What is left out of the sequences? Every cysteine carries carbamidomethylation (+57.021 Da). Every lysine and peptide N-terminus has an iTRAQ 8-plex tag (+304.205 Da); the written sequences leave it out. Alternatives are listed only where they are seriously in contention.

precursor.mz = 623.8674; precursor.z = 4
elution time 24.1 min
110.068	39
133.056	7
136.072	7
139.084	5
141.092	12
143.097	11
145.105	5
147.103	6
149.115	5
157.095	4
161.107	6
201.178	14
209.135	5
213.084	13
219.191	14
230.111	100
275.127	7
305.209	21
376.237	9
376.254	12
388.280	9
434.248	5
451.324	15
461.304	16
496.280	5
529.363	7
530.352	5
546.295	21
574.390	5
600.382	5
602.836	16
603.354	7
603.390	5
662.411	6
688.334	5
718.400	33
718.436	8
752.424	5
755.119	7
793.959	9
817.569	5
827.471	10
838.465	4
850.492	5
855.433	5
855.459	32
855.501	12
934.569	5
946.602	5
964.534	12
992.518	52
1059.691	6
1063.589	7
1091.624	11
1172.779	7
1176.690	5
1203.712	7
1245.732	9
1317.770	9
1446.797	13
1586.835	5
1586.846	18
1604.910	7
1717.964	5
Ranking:
#1 ALNDHHVLLEGTLLKPN, probability 99%
Mods: only the fixed ones | Theoretical neutral mass: 2491.4372 Da | Share of listed intensity explained: 50% | Backbone bonds with an ion: 12 of 16 | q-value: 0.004 | Observed mass: 2491.440 Da | Termini: one end was not made by the enzyme | Order taken from the database: L2-D4, T12-L13, P16-N17
Fragment matches:
230.11 y2
662.41 y3
376.25 b1
718.40 b4
855.46 b5
992.52 b6
546.30 b7(2+)
602.84 b8(2+)
1317.77 b9
1446.80 b10
752.42 b11(2+)
1717.96 b13
755.12 b15(3+)
213.08 y2-NH3
1586.85 b12-H2O
827.47 a5
305.21 whole tag

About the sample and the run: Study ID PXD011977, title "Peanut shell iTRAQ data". organism=Arachis hypogaea. iTRAQ-labelled peptides pooled, fractionated by high-pH (pH 9.8) reversed-phase HPLC on a Prominence system, fractions analysed on a TripleTOF 5600. Conditions of this sample: run type: fraction series; material: shell; extract: high-pH reversed-phase peptide fraction; itraq channels: mixed treatment conditions. Digested with trypsin. Instrument used: TripleTOF 5600.